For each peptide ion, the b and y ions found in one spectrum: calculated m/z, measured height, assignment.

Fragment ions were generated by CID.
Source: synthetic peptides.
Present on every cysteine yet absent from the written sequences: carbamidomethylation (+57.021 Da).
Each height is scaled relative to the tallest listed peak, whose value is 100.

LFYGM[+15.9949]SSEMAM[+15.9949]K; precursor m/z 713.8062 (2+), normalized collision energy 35
261.160 11 b2
294.148 4 y2
365.185 8 y3
400.170 1 y7^2
424.223 5 b3
473.688 3 y8^2
481.245 3 b4
496.226 12 y4
502.198 1 y9^2
583.730 100 y10^2
625.268 7 y5
628.280 8 b5
657.264 13 y11^2
799.332 20 y7
802.344 2 b7
931.387 5 b8
946.368 9 y8
1003.389 35 y9
1062.427 5 b9
1133.464 4 b10
1166.453 35 y10
1280.500 7 b11
1313.521 1 y11

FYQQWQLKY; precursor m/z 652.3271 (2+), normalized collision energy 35
182.081 1 y1
276.163 1 y4^2
310.176 33 y2
311.139 14 b2
369.203 1 y5^2
423.260 19 y3
433.232 1 y6^2
439.198 12 b3
497.261 15 y7^2
551.319 13 y4
561.790 18 b8^2
567.256 20 b4
578.793 7 y8^2
737.398 22 y5
753.336 28 b5
865.457 28 y6
881.394 28 b6
993.515 38 y7
994.478 100 b7
1122.573 9 b8
1156.579 1 y8

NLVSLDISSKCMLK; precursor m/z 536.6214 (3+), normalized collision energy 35
228.134 8 b2
260.197 1 y2
276.138 1 y4^2
327.203 7 b3
340.185 1 y5^2
391.237 1 y3
414.235 1 b4
427.217 1 y7^2
483.759 2 y8^2
527.319 15 b5
541.273 1 y9^2
551.268 1 y4
597.815 3 y10^2
609.313 1 b11^2
641.331 32 y11^2
642.346 5 b6
674.834 4 b12^2
690.865 100 y12^2
731.376 2 b13^2
747.407 2 y13^2
755.430 1 b7
766.395 1 y6
842.462 1 b8
853.427 1 y7

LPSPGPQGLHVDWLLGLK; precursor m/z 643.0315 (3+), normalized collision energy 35
211.144 4 b2
260.197 1 y2
272.197 1 y5^2
298.176 8 b3
317.218 2 y3
365.237 1 y6^2
395.229 1 b4
422.750 1 y7^2
430.302 2 y4
452.250 1 b5
472.284 1 y8^2
492.767 30 b10^2
540.814 7 y9^2
542.301 6 b11^2
543.386 2 y5
597.356 1 y10^2
599.814 7 b12^2
677.362 1 b7
689.896 1 y12^2
692.854 1 b13^2
729.466 7 y6
734.383 1 b8
738.422 22 y13^2
749.396 2 b14^2
766.933 19 y14^2
805.938 2 b15^2
815.459 100 y15^2
834.449 3 b16^2
844.493 10 y7
847.467 4 b9
858.975 71 y16^2
890.991 2 b17^2
907.502 18 y17^2
943.561 7 y8
984.526 1 b10
1080.620 2 y9
1250.726 1 y11
1532.858 1 y14

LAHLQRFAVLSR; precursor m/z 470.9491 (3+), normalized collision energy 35
175.119 2 y1
185.128 4 b2
188.121 1 y3^2
262.151 2 y2
273.174 1 y5^2
282.169 1 b5^2
322.187 16 b3
360.219 8 b6^2
375.235 7 y3
424.759 8 y7^2
433.753 58 b7^2
435.271 8 b4
474.303 3 y4
488.788 34 y8^2
518.806 11 b9^2
545.330 100 y9^2
545.341 100 y5
563.330 2 b5
575.348 3 b10^2
613.859 43 y10^2
649.378 16 y11^2
692.409 4 y6
719.431 1 b6
937.537 1 b8
1036.605 1 b9

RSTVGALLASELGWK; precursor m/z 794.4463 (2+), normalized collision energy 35
244.140 3 b2
333.192 18 y2
343.203 3 b7^2
345.188 2 b3
390.214 29 y3
399.745 7 b8^2
435.264 7 b9^2
444.257 5 b4
478.780 2 b10^2
501.278 3 b5
503.298 57 y4
543.301 4 b11^2
544.311 5 y10^2
572.315 13 b6
622.356 1 y12^2
628.354 6 b13^2
632.340 12 y5
685.399 40 b7
719.372 29 y6
721.394 24 b14^2
790.409 1 y7
798.483 19 b8
869.520 43 b9
903.493 18 y8
956.552 20 b10
1016.578 9 y9
1085.595 99 b11
1087.615 7 y10
1144.636 13 y11
1198.679 54 b12
1243.704 2 y12
1255.700 100 b13
1344.752 3 y13
1431.784 10 y14
1441.780 42 b14

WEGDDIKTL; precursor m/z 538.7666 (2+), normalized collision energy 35
233.150 19 y2
295.181 1 y5^2
316.129 41 b2
352.695 1 y6^2
361.245 24 y3
373.151 4 b3
381.206 1 y7^2
422.695 1 b7^2
473.219 11 b8^2
474.329 23 y4
488.178 5 b4
589.356 7 y5
603.205 14 b5
704.383 3 y6
716.289 10 b6
761.404 100 y7
844.384 18 b7
890.447 7 y8
945.431 6 b8

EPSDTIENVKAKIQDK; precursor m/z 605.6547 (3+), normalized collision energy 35
227.103 1 b2
262.140 2 y2
314.135 1 b3
316.192 2 y5^2
351.711 5 y6^2
390.198 1 y3
415.758 11 y7^2
429.162 1 b4
465.293 5 y8^2
503.282 9 y4
522.314 33 y9^2
530.209 100 b5
586.835 50 y10^2
592.793 3 b11^2
631.377 3 y5
643.293 87 b6
643.377 87 y11^2
693.901 77 y12^2
702.414 5 y6
713.383 1 b13^2
751.415 28 y13^2
772.336 1 b7
777.412 3 b14^2
794.931 79 y14^2
830.509 2 y7
834.926 14 b15^2
843.457 3 y15^2
886.379 1 b8
929.578 1 y8
985.447 1 b9
1043.621 1 y9

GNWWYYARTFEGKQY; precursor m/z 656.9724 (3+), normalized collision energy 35
219.621 1 y3^2
248.132 1 y4^2
310.140 3 y2
312.653 1 y5^2
358.151 15 b3
386.187 2 y6^2
438.235 2 y3
495.256 16 y4
514.762 18 y8^2
544.230 16 b4
549.251 15 b8^2
550.280 16 y9^2
624.299 35 y5
631.812 34 y10^2
673.309 24 b10^2
707.294 10 b5
713.344 100 y11^2
737.831 12 b11^2
766.341 2 b12^2
771.367 9 y6
806.383 90 y12^2
830.389 16 b13^2
870.357 6 b6
872.415 17 y7
894.418 76 b14^2
899.423 96 y13^2
941.394 3 b7
956.444 1 y14^2
1028.516 1 y8
1097.495 1 b8
1099.553 1 y9
1198.543 2 b9
1262.616 1 y10
1345.611 1 b10
1474.654 1 b11
1531.675 1 b12
1659.770 1 b13

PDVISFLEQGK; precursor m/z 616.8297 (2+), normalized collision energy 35
204.134 3 y2
213.087 23 b2
312.155 45 b3
332.193 6 y3
425.239 22 b4
461.235 17 y4
461.256 17 y8^2
510.790 1 y9^2
512.271 9 b5
574.320 18 y5
659.340 5 b6
721.388 29 y6
772.424 9 b7
808.420 100 y7
901.467 6 b8
921.504 47 y8
1020.572 24 y9
1029.525 6 b9
1086.547 2 b10
1135.599 6 y10

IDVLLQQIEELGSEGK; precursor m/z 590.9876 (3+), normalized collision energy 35
204.134 5 y2
210.608 1 y4^2
229.118 10 b2
239.119 2 y5^2
295.661 3 y6^2
328.187 19 b3
333.177 9 y3
360.182 6 y7^2
420.209 6 y4
424.703 8 y8^2
441.271 31 b4
477.230 100 y5
481.245 12 y9^2
545.275 45 y10^2
554.355 97 b5
609.304 38 y11^2
665.846 18 y12^2
682.413 37 b6
719.357 26 y7
722.388 36 y13^2
810.472 29 b7
848.400 25 y8
923.556 16 b8
961.484 4 y9
1052.599 8 b9
1089.542 1 y10
1181.641 31 b10